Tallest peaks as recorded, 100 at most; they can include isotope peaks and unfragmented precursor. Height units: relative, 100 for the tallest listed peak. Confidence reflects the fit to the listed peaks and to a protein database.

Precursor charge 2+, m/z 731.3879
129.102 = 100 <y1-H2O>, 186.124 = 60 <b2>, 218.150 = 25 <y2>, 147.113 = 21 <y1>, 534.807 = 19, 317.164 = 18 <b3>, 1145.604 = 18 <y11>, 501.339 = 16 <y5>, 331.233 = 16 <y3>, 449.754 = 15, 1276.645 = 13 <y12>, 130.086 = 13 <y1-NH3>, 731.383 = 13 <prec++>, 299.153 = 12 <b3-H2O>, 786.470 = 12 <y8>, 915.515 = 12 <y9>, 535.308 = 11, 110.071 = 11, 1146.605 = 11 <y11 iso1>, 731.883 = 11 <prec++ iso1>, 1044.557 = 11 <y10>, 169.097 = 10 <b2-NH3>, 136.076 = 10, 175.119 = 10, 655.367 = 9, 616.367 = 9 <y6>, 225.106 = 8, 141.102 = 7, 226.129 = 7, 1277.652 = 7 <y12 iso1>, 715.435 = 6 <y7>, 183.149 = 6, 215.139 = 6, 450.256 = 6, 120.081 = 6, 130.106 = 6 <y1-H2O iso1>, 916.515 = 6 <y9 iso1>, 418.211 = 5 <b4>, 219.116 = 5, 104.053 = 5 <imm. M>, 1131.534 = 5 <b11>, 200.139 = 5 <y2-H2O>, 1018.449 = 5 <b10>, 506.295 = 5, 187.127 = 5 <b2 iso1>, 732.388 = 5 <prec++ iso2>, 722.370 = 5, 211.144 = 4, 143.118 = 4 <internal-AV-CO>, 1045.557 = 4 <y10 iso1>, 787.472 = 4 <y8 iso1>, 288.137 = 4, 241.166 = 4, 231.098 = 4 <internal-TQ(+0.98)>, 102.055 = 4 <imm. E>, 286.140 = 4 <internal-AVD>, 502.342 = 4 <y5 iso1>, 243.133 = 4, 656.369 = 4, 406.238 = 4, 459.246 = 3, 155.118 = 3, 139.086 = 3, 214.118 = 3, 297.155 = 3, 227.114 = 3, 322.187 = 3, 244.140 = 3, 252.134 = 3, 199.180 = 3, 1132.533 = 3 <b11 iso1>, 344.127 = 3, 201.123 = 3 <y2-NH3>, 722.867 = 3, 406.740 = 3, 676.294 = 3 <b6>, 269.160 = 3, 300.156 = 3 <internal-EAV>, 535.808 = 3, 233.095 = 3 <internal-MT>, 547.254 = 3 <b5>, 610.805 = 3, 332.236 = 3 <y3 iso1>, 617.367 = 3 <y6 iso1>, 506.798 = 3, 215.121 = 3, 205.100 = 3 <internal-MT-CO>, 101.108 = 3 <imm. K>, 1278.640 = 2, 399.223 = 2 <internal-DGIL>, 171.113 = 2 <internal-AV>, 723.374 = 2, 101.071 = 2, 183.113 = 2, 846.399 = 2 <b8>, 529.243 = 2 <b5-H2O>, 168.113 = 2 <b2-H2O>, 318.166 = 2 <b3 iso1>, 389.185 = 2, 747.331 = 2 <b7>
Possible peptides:
  GKMTQ(+0.98)EAVDGILAK (prob. 99%)
PTMs: deamidation on Q5; Chemical formula: C62H108N16O22S; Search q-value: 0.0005; Observed mass: 1460.761 Da; Stretches of unproven order: G1-K2

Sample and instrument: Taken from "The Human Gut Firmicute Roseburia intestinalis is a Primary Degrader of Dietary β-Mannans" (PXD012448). The sample was obtained from Roseburia intestinalis L1-82. Conditions of this sample: strain: L1-82; genome: PRJNA30005; medium: YCFA with 0.5% glucose; time: mid-exponential phase. Digestion of the proteins employed trypsin. Run on Q Exactive, fragmented with HCD.